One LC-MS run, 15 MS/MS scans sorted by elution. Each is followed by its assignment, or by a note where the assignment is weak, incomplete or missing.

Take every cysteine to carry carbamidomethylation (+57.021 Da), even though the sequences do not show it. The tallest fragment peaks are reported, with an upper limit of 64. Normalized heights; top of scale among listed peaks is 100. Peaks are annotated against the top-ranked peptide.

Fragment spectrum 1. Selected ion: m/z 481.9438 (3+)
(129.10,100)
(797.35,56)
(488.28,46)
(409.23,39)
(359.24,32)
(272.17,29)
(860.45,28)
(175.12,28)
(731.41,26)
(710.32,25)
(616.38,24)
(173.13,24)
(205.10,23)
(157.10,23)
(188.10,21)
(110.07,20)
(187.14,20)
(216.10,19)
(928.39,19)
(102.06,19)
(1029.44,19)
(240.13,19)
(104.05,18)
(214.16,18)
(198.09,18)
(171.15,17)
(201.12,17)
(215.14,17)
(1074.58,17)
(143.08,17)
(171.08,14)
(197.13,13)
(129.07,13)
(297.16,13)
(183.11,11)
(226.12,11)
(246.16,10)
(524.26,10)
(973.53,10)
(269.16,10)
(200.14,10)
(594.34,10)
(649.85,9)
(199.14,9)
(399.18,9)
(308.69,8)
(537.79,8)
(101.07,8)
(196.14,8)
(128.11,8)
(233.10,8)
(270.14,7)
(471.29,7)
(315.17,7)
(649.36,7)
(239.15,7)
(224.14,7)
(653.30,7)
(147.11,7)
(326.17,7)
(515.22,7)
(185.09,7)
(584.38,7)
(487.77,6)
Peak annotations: 175.12 y1; 246.16 y2; 359.24 y3; 488.28 y4; 616.38 y5; 308.69 y5 2+; 731.41 y6; 860.45 y7; 973.53 y8; 1074.58 y9; 537.79 y9 2+; 594.34 y10 2+; 471.29 b4; 584.38 b5; 649.36 y11-H2O 2+; 649.85 y11-NH3 2+; 239.15 b2-H2O; 240.13 b2-NH3; 101.07 immonium Q; 102.06 immonium E
Peptide call: KQITIEDKEIAR, probability 99%
Likely also present: NTVVTMSGEDHPR, 3+, precursor 481.56. Ions: 216.10 b2; 272.17 y2; 315.17 b3; 409.23 y3; 524.26 y4; 653.30 y5; 710.32 y6; 797.35 y7; 928.39 y8; 1029.44 y9

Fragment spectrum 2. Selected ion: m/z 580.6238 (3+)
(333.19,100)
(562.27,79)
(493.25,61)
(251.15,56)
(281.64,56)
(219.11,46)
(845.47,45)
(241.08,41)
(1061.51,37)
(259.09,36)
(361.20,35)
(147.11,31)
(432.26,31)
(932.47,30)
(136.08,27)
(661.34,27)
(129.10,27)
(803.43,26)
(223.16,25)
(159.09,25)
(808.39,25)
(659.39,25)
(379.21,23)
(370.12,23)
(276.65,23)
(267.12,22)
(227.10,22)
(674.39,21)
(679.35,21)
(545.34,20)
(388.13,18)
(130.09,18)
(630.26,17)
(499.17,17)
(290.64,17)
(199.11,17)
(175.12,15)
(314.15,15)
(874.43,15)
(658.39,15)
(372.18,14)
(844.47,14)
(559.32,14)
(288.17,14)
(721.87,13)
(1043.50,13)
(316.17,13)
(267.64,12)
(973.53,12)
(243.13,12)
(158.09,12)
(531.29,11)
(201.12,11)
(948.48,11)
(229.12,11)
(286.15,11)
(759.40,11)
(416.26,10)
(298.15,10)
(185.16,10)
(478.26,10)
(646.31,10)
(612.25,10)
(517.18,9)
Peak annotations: 147.11 y1; 333.19 y2; 432.26 y3; 545.34 y4; 674.39 y5; 803.43 y6; 932.47 y7; 1061.51 y8; 251.15 b2; 379.21 b3; 493.25 b4; 290.64 b5 2+; 679.35 b6; 808.39 b7; 129.10 y1-H2O; 130.09 y1-NH3; 316.17 y2-NH3; 1043.50 y8-H2O; 361.20 b3-H2O; 562.27 b5-H2O; 281.64 b5-H2O 2+; 661.34 b6-H2O; 223.16 a2; 201.12 internal VE-CO; 229.12 internal VE; 241.08 internal EE-H2O; 243.13 internal EL; 259.09 internal EE; 286.15 internal VW; 370.12 internal EEE-H2O; 372.18 internal EEL; 388.13 internal EEE; 517.18 internal EEEE; 159.09 immonium W
Peptide call: HLQNSVEEEELVWK, probability 99%

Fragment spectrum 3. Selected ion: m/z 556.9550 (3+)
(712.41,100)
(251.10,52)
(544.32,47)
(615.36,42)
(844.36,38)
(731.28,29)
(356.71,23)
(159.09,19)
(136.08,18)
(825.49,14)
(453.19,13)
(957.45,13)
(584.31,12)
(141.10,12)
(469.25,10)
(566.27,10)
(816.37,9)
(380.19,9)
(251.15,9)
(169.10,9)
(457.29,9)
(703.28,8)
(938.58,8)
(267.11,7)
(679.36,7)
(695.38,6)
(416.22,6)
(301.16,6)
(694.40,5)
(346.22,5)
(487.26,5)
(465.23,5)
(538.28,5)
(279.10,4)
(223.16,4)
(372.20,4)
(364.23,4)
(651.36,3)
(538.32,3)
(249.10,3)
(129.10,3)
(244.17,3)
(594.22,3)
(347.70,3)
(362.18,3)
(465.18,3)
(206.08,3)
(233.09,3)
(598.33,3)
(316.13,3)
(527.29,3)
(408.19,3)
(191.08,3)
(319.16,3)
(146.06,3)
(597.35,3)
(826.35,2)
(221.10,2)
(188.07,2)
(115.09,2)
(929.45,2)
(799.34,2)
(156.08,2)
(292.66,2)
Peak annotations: 244.17 y2; 457.29 y4; 544.32 y5; 615.36 y6; 712.41 y7; 356.71 y7 2+; 825.49 y8; 938.58 y9; 538.32 y10 2+; 279.10 b2; 465.18 b3; 594.22 b4; 731.28 b5; 844.36 b6; 957.45 b7; 129.10 y1-H2O; 527.29 y5-NH3; 597.35 y6-H2O; 598.33 y6-NH3; 694.40 y7-H2O; 695.38 y7-NH3; 347.70 y7-H2O 2+; 826.35 b6-H2O; 251.10 a2; 703.28 a5; 816.37 a6; 929.45 a7; 141.10 internal PA-CO; 169.10 internal PA; 223.16 internal HL-CO; 249.10 internal EH-H2O; 251.15 internal HL; 267.11 internal EH; 301.16 internal SGR; 316.13 internal WE; 362.18 internal EHL-H2O; 364.23 internal HLL; 372.20 internal ASGR; 380.19 internal EHL; 453.19 internal WEH; 469.25 internal PASGR; 566.27 internal WEHL; 136.08 immonium Y; 159.09 immonium W
Peptide call: DYWEHLLPASGRPK, probability 99%

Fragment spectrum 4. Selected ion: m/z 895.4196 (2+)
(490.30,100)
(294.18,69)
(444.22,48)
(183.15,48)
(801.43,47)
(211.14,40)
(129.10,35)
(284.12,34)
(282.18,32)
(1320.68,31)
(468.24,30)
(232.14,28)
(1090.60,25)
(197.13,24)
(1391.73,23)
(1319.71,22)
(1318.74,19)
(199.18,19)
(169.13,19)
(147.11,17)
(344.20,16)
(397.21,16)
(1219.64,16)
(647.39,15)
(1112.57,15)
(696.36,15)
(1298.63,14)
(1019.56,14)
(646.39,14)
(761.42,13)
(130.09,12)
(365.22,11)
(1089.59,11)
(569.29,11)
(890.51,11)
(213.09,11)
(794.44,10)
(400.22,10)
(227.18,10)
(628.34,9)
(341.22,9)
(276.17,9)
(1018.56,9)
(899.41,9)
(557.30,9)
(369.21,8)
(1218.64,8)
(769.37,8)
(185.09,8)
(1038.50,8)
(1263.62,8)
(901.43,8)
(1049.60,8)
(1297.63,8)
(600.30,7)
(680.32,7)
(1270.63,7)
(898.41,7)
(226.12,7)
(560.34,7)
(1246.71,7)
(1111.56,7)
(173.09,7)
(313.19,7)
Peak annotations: 232.14 y2; 444.22 y4; 557.30 y5; 628.34 y6
Peptide call: VNNGGCSSLCLAIPDGR, probability 90%
Likely also present: ADPLATEAEKDGVPVFK, 2+, precursor 893.96. Ions: 147.11 y1; 284.12 b3; 294.18 y2; 397.21 b4; 468.24 b5; 490.30 y4; 569.29 b6; 646.39 y6; 761.42 y7; 769.37 b8; 898.41 b9; 1018.56 y9; 1089.59 y10; 1218.64 y11; 1297.63 b13

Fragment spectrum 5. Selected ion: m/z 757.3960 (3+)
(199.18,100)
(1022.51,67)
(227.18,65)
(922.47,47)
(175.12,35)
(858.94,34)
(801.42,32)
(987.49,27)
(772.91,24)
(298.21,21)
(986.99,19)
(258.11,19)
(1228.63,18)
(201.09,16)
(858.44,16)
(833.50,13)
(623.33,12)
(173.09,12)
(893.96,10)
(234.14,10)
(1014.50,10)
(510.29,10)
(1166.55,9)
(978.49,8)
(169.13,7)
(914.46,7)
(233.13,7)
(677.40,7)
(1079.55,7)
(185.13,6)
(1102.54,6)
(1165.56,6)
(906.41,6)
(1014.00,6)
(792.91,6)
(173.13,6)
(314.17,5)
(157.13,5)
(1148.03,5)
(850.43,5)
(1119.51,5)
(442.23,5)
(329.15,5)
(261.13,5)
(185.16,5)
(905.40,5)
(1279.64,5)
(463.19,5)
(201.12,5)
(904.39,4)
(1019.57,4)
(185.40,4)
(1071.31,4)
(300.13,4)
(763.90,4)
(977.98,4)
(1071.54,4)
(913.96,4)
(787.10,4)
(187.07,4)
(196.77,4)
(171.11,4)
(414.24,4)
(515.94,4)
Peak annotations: 175.12 y1; 677.40 y5; 833.50 y6; 510.29 y8 2+; 623.33 y10 2+; 772.91 y13 2+; 801.42 y14 2+; 858.44 y15 2+; 893.96 y16 2+; 922.47 y17 2+; 986.99 y18 2+; 1022.51 y19 2+; 227.18 b2; 298.21 b3; 1228.63 y10-NH3; 763.90 y13-H2O 2+; 792.91 y14-NH3 2+; 913.96 y17-NH3 2+; 977.98 y18-H2O 2+; 1014.00 y19-NH3 2+; 199.18 a2; 157.13 internal IA-CO; 173.09 internal AE-CO; 185.13 internal IA; 187.07 internal EG; 201.09 internal AE; 258.11 internal AEG; 300.13 internal GANG; 314.17 internal IAE; 329.15 internal AEGA; 914.46 y17-NH3 2+ 13C; 987.49 y18 2+ 13C; 1014.50 y19-NH3 2+ 13C
Peptide call: IIAEGANGPTTPEADRIFLER, probability 99%

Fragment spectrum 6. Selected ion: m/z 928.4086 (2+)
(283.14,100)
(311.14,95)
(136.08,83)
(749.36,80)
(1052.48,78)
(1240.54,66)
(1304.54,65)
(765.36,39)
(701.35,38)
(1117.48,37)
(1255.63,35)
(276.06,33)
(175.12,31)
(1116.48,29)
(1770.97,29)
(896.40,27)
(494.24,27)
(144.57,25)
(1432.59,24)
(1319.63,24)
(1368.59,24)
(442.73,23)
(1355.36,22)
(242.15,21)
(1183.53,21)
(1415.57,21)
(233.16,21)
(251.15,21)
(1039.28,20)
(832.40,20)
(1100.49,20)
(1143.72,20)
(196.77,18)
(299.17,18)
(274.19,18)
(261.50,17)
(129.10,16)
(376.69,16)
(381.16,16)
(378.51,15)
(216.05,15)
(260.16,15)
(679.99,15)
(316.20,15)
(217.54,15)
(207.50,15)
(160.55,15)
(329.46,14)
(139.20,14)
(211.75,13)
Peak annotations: 175.12 y1; 494.24 y4; 749.36 y7; 896.40 y8; 1116.48 y10; 1304.54 y12; 1432.59 y13; 311.14 b2; 832.40 y8-CH4SO; 1052.48 y10-CH4SO; 1183.53 y11-CH4SO; 1240.54 y12-CH4SO; 1415.57 y13-NH3; 283.14 a2; 299.17 internal IQG; 136.08 immonium Y; 1117.48 y10 13C
Peptide call: YFIQGMGYM(+15.99)PSASMTR, probability 90%

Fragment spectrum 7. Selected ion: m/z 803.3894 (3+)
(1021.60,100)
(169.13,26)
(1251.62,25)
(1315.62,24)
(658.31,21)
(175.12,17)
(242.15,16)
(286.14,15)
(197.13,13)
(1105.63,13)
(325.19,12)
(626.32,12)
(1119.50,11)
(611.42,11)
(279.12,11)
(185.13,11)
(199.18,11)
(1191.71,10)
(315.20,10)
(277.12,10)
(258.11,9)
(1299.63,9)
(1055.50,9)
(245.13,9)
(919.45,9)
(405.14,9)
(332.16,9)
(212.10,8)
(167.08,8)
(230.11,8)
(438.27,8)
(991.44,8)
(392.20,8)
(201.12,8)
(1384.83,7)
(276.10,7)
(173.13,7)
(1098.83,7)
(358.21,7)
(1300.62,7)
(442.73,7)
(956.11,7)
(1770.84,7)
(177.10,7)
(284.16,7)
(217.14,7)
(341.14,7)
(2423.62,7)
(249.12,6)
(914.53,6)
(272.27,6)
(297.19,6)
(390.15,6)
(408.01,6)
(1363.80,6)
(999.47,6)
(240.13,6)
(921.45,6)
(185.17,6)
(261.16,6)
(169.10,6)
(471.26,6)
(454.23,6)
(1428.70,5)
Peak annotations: 175.12 y1; 991.44 y8; 1119.50 y10; 1315.62 y12; 658.31 y12 2+; 1428.70 y13; 185.13 b2; 332.16 b3; 1055.50 y10-CH4SO; 1251.62 y12-CH4SO; 626.32 y12-CH4SO 2+
Peptide call: LAM(+15.99)QEFMILPVGAANFHEAM(+15.99)R, probability 80%; else LAMQEFM(+15.99)ILPVGAANFHEAM(+15.99)R, probability 5%

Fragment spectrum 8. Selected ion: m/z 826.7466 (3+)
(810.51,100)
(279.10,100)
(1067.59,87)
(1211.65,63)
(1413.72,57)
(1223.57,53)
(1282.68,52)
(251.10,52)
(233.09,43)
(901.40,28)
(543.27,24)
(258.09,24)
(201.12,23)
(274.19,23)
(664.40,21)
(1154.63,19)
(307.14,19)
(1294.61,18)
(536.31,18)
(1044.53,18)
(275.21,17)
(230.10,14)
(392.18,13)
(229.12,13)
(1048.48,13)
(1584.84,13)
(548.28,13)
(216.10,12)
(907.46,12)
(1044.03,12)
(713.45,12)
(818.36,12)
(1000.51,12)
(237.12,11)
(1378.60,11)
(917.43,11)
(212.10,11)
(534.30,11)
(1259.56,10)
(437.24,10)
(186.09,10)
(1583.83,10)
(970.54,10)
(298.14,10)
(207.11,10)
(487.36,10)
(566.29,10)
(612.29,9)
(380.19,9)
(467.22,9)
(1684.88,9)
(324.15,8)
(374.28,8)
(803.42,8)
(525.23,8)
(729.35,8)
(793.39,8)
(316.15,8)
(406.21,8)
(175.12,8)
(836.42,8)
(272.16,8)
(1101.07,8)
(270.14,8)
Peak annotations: 275.21 y2; 374.28 y3; 487.36 y4; 713.45 y6; 810.51 y7; 970.54 y8; 1067.59 y9; 534.30 y9 2+; 1154.63 y10; 1211.65 y11; 1282.68 y12; 1413.72 y13; 1583.83 y15; 1684.88 y16; 907.46 y17 2+; 1000.51 y19 2+; 1044.03 y20 2+; 279.10 b2; 392.18 b3; 251.10 a2; 201.12 internal LS; 216.10 internal AGS; 229.12 internal DL; 230.10 internal PC-CO; 258.09 internal PC; 272.16 internal TGI; 298.14 internal DLS-H2O; 316.15 internal DLS; 324.15 internal PPE; 437.24 internal PPEL; 536.31 internal PPELV; 664.40 internal PPELVK; 1044.53 y20 2+ 13C; 1584.84 y15 13C
Peptide call: YDLSSVETGIMAGSPCPPELVKK, probability 99%

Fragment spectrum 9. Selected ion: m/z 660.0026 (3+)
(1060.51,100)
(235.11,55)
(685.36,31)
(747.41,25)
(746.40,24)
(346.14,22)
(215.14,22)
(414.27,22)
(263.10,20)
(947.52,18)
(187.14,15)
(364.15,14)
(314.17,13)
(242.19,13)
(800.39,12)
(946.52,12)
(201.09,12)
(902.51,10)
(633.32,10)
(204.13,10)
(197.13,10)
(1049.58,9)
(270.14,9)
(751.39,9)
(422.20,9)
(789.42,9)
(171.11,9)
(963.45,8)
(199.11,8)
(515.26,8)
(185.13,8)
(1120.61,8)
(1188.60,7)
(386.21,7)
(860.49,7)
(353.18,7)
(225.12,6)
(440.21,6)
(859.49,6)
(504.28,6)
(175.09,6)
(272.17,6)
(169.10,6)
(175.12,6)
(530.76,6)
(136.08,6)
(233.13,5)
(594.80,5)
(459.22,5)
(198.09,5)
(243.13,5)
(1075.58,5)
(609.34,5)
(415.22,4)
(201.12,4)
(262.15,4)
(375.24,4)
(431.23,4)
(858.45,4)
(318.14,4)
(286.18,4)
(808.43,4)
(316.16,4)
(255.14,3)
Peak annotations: 175.12 y1; 272.17 y2; 386.21 y3; 515.26 y4; 685.36 y6; 800.39 y7; 963.45 y8; 1060.51 y9; 530.76 y9 2+; 1188.60 y10; 594.80 y10 2+; 751.39 y13 2+; 858.45 y15 2+; 263.10 b2; 364.15 b3; 255.14 y2-NH3; 346.14 b3-H2O; 459.22 b4-H2O; 235.11 a2; 171.11 internal GL; 185.13 internal LA; 187.14 internal TL-CO; 197.13 internal TL-H2O; 201.09 internal AE; 215.14 internal TL; 225.12 internal EL-H2O; 242.19 internal LK; 243.13 internal EL; 286.18 internal TLA; 314.17 internal LAE; 415.22 internal TLAE; 136.08 immonium Y
Peptide call: DFTLAELKPYDGLENPR, probability 99%

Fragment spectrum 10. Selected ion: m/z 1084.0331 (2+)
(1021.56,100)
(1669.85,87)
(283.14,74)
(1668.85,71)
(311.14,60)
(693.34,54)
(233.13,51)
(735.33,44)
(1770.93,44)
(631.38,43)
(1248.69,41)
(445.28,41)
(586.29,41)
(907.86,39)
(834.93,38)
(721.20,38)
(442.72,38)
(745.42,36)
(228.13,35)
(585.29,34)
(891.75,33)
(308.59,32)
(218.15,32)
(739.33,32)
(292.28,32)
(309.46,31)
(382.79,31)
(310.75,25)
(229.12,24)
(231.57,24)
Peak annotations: 218.15 y2; 445.28 y4; 631.38 y6; 745.42 y7; 1021.56 y9; 1248.69 y11; 1668.85 y14; 834.93 y14 2+; 311.14 b2; 283.14 a2; 228.13 internal NI; 1669.85 y14 13C
Peptide call: YFTSPYCNIYLNSVQVAK, probability 90%

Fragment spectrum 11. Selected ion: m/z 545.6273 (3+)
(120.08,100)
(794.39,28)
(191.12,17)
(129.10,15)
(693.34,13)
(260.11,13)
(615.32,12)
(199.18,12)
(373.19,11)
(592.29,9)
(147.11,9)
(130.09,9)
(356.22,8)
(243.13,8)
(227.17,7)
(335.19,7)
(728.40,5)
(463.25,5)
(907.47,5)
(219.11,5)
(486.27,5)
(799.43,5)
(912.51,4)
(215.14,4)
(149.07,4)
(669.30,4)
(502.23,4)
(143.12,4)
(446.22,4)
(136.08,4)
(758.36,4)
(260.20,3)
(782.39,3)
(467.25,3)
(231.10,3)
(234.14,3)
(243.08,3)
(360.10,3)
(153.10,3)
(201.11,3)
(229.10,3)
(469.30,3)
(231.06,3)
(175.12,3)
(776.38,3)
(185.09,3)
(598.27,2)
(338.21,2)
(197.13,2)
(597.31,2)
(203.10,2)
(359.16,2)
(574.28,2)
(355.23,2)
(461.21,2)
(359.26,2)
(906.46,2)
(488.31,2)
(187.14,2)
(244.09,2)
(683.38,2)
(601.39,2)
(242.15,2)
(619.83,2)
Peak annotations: 147.11 y1; 234.14 y2; 335.19 y3; 463.25 y4; 592.29 y5; 693.34 y6; 794.39 y7; 907.47 y8; 260.11 b2; 373.19 b3; 486.27 b4; 615.32 b5; 728.40 b6; 129.10 y1-H2O; 130.09 y1-NH3; 446.22 y4-NH3; 574.28 y5-H2O; 776.38 y7-H2O; 243.08 b2-NH3; 597.31 b5-H2O; 338.21 internal LLE-H2O; 355.23 internal QLL; 356.22 internal LLE; 359.16 internal TEQ; 469.30 internal LLEI
Peptide call: MQLLEIITTEQTSK, probability 99%

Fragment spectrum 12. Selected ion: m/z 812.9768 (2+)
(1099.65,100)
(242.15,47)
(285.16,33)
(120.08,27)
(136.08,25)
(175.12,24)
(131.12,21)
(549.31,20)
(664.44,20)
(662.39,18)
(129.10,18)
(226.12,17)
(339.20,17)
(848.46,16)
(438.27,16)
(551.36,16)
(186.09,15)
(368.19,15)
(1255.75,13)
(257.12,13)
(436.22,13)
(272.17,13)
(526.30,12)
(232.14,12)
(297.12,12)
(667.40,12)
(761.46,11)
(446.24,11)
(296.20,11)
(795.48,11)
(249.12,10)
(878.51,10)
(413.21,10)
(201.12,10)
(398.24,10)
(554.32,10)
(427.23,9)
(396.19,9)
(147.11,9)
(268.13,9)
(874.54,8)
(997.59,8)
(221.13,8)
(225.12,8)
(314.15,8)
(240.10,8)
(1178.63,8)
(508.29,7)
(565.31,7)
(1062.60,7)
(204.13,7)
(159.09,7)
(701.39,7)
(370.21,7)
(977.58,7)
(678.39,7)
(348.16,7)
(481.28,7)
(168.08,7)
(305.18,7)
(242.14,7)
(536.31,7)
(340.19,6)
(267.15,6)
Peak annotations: 147.11 y1; 204.13 y2; 305.18 y3; 436.22 y4; 549.31 y5; 662.39 y6; 761.46 y7; 874.54 y8; 1099.65 y10; 1255.75 y12; 242.15 b2; 370.21 b3; 427.23 b4; 526.30 b5; 129.10 y1-H2O; 225.12 b2-NH3; 508.29 b5-H2O; 285.16 internal QGV; 314.15 internal QQG; 339.20 internal PQL; 413.21 internal QQGV; 438.27 internal VPQL; 551.36 internal PQLVL; 664.44 internal PQLVLL
Peptide call: IQQGVPQLVLLMTGK, probability 99%

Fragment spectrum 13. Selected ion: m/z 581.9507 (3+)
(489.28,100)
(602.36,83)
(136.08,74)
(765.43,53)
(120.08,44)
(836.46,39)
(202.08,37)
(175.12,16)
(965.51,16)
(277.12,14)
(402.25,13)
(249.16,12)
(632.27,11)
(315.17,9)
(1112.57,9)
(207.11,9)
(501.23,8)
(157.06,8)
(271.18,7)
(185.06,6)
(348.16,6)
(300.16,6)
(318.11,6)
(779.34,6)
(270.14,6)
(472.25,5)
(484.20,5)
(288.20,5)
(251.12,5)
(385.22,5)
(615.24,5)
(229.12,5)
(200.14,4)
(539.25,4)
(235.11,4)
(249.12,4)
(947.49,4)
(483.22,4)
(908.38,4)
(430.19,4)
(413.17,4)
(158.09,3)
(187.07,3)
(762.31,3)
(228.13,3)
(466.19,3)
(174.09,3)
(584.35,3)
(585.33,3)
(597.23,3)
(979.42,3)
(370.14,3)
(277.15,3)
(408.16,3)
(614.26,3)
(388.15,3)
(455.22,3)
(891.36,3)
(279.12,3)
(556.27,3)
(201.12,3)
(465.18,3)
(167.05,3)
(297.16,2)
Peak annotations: 175.12 y1; 288.20 y2; 402.25 y3; 202.08 b2; 315.17 b3; 430.19 b4; 158.09 y1-NH3; 271.18 y2-NH3; 385.22 y3-NH3; 185.06 b2-NH3; 297.16 b3-H2O; 413.17 b4-NH3; 174.09 a2; 348.16 internal FEA; 408.16 internal MFE; 120.08 immonium F; 136.08 immonium Y
Peptide call: SNIDSMFEAYIANLR, probability 90%

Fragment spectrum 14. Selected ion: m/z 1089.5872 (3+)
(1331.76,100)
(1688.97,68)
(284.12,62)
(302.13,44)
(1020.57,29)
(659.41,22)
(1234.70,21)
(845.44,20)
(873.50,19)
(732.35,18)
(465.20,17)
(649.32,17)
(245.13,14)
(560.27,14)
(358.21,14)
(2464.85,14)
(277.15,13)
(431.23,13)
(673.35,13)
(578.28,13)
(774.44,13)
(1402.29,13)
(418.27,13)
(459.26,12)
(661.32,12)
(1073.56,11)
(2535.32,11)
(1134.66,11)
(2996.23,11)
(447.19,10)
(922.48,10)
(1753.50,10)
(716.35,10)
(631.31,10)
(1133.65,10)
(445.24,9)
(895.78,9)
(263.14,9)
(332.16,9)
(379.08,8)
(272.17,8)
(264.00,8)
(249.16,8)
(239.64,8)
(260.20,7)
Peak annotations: 260.20 y2; 418.27 y4; 659.41 y6; 774.44 y7; 873.50 y8; 1020.57 y9; 1133.65 y10; 1234.70 y11; 1331.76 y12; 1688.97 y15; 302.13 b3; 465.20 b4; 578.28 b5; 649.32 b6; 284.12 b3-H2O; 447.19 b4-H2O; 560.27 b5-H2O; 631.31 b6-H2O; 732.35 b7-H2O; 845.44 b8-H2O; 245.13 internal PF; 249.16 internal YL-CO; 263.14 internal VY; 277.15 internal YL; 358.21 internal PFL; 459.26 internal FLPT; 673.35 internal PTLFVD; 1134.66 y10 13C
Peptide call: DSVYLATIESLNSGKPFLPTLFVDLQGTIK, probability 90%

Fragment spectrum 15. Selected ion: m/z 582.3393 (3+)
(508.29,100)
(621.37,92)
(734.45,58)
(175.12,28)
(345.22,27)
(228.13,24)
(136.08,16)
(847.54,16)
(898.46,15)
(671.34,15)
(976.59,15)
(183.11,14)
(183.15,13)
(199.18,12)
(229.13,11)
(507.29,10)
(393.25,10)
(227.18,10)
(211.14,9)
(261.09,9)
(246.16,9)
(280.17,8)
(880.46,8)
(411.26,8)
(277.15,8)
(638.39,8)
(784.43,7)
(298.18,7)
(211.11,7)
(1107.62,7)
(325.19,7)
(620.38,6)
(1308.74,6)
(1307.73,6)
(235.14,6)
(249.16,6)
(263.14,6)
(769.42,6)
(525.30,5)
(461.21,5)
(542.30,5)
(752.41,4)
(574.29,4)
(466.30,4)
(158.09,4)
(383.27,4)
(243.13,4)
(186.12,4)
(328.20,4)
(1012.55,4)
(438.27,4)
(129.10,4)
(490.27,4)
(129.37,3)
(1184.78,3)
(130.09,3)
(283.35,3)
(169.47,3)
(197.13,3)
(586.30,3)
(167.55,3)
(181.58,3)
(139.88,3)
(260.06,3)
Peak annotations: 175.12 y1; 246.16 y2; 345.22 y3; 508.29 y4; 621.37 y5; 734.45 y6; 847.54 y7; 976.59 y8; 1107.62 y9; 1307.73 y11; 228.13 b2; 325.19 b3; 438.27 b4; 525.30 b5; 638.39 b6; 769.42 b7; 898.46 b8; 158.09 y1-NH3; 229.13 y2-NH3; 328.20 y3-NH3; 211.11 b2-NH3; 507.29 b5-H2O; 620.38 b6-H2O; 752.41 b7-NH3; 880.46 b8-H2O; 183.15 internal PL-CO; 199.18 internal II-CO; 211.14 internal PL; 227.18 internal II; 235.14 internal YV-CO; 243.13 internal EI; 249.16 internal LY-CO; 261.09 internal ME; 263.14 internal YV; 277.15 internal LY; 280.17 internal PLS-H2O; 298.18 internal PLS; 411.26 internal PLSL; 461.21 internal SLME; 542.30 internal PLSLM; 671.34 internal PLSLME; 136.08 immonium Y; 1308.74 y11 13C
Peptide call: INPLSLMEIILYVAR, probability 99%

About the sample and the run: The sample material stems from Dicentrarchus labrax. Recorded for this sample: material: liver; time: 85 days of feeding. Proteolysis: trypsin. Which instrument? Q Exactive.